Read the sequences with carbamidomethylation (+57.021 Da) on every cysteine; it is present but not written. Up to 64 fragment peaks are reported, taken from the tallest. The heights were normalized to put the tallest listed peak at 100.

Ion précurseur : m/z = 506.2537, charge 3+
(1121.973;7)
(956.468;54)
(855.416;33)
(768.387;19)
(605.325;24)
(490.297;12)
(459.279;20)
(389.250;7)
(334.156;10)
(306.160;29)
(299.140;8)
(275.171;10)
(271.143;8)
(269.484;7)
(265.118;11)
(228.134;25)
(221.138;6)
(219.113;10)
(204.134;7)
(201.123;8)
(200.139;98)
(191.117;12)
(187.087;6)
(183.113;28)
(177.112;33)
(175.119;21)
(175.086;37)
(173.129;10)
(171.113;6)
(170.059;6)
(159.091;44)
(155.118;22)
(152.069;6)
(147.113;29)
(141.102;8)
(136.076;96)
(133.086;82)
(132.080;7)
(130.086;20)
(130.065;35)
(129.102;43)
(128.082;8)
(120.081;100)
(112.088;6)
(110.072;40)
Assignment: NLFWTSYDTNKK, near certain
Mods: none | Monoisotopic mass: 1515.7358 Da | Error: +2.3 ppm | Protein match: Prolow-density lipoprotein receptor-related protein 1 (Lrp1, Q91ZX7) | Species: Mus musculus | Precursor neutral mass: 1515.739 Da | Order not shown by the fragments: N1-L2, F3-W4, N10-K11
Peak annotations: y1 (147.113) | y3 (389.250) | y4 (490.297) | y5 (605.325) | y6 (768.387) | y7 (855.416) | y8 (956.468) | b2 (228.134) | y1-18 (129.102) | y1-17 (130.086) | a2 (200.139) | int(FW-28) (306.160) | int(FW) (334.156) | immonium F (120.081) | immonium Y (136.076) | immonium W (159.091)

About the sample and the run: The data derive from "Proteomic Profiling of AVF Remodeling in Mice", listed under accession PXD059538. Source species: Mus musculus. Experimental condition: material: inferior vena cava tissue; time: postoperative day 7. The protein sample was treated with trypsin for digestion. Instrument: Q Exactive HF.